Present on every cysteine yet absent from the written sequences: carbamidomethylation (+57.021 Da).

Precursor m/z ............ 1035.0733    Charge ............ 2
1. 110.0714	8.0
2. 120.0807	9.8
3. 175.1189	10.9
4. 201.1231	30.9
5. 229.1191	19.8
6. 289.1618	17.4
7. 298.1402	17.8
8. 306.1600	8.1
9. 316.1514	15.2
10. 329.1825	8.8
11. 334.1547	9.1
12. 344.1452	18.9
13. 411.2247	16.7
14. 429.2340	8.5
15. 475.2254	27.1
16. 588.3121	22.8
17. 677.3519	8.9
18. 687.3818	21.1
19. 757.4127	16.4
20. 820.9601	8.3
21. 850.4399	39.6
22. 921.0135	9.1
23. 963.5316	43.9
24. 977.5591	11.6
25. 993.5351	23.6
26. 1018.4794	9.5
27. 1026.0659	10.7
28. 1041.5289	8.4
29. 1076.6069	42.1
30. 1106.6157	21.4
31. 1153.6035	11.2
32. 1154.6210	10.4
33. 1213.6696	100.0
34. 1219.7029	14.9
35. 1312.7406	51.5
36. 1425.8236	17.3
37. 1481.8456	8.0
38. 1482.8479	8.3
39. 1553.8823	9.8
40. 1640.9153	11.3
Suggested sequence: DLSLSQLVHLIYVIGENR
Match probability: 0.99
Chemical formula: C93H153N25O28; Matched intensity: 88%; Bonds covered: 16 of 17; From protein: FAST kinase domain-containing protein 5, mitochondrial (FASTKD5, Q7L8L6); Position in protein: 275-292; Taxon: Homo sapiens; Stretches of unproven order: G15-E16
Ions assigned: 110.0714: imm. H, 175.1189: y1, 201.1231: a2, 229.1191: b2, 289.1618: y2, 298.1402: b3-18, 316.1514: b3, 329.1825: LSQ internal, 411.2247: b4-18, 429.2340: b4, 475.2254: y4, 588.3121: y5, 687.3818: y6, 757.4127: b7, 820.9601: y14^2, 850.4399: y7, 921.0135: y16^2, 963.5316: y8, 977.5591: y17^2, 993.5351: b9, 1026.0659: prec-18^2, 1076.6069: y9, 1106.6157: b10, 1213.6696: y10, 1219.7029: b11, 1312.7406: y11, 1425.8236: y12, 1481.8456: b13, 1482.8479: b13 13C, 1553.8823: y13, 1640.9153: y14

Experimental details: The biological material was derived from Homo sapiens. Proteolysis: trypsin. The technique used to fragment the peptides was HCD.